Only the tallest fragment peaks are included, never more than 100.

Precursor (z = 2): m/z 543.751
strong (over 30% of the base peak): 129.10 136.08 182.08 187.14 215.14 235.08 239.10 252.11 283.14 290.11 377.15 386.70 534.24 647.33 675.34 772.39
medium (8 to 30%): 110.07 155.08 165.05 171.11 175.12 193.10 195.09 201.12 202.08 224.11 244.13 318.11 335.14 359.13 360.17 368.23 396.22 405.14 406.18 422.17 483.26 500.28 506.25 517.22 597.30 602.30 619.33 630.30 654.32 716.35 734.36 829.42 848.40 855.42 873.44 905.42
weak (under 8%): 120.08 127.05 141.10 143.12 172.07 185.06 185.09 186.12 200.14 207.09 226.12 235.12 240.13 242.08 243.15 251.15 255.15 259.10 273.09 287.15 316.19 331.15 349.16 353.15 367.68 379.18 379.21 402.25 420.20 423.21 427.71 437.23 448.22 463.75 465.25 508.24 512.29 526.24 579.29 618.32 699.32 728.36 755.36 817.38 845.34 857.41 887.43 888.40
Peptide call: NHPGQISNGY
Match probability: 0.99
Modified residues: none; Formula: C46H67N15O16; Calculated mass: 1085.4890 Da; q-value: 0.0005; Species: Caenorhabditis elegans; Measured neutral mass: 1085.487 Da; Termini: one end was not made by the enzyme
Fragment assignments: [(182.08, "y1"), (239.10, "y2"), (353.15, "y3"), (252.11, "b2"), (349.16, "b3"), (406.18, "b4"), (534.24, "b5"), (647.33, "b6"), (734.36, "b7"), (367.68, "b7++"), (848.40, "b8"), (905.42, "b9"), (335.14, "y3-H2O"), (422.17, "y4-H2O"), (817.38, "y8-H2O"), (235.08, "b2-NH3"), (331.15, "b3-H2O"), (517.22, "b5-NH3"), (630.30, "b6-NH3"), (716.35, "b7-H2O"), (888.40, "b9-NH3"), (224.11, "a2"), (506.25, "a5"), (619.33, "a6"), (259.10, "int SNG"), (283.14, "int PGQ"), (396.22, "int PGQI"), (420.20, "int HPGQ"), (483.26, "int PGQIS"), (597.30, "int PGQISN"), (110.07, "H immonium"), (136.08, "Y immonium")]

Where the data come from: The sample was sourced from Caenorhabditis elegans. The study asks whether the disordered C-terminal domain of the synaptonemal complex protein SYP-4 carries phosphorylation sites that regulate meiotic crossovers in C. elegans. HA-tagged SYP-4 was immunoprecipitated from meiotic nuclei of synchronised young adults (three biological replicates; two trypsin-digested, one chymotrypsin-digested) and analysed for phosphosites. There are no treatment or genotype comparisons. Conditions of this sample: strain: syp-4::ha(ie29); gfp::cosa-1(meIs8); genotype: HA-tagged SYP-4, GFP-tagged COSA-1; material: meiotic nuclei from germline; time: young adult (48 hours after L1); medium: peptone-enriched nematode growth medium with E. coli OP50; treatment: bait: anti-HA antibody (SYP-4::HA); extract: anti-HA immunoprecipitation, in-gel digestion. Digestion protease: chymotrypsin.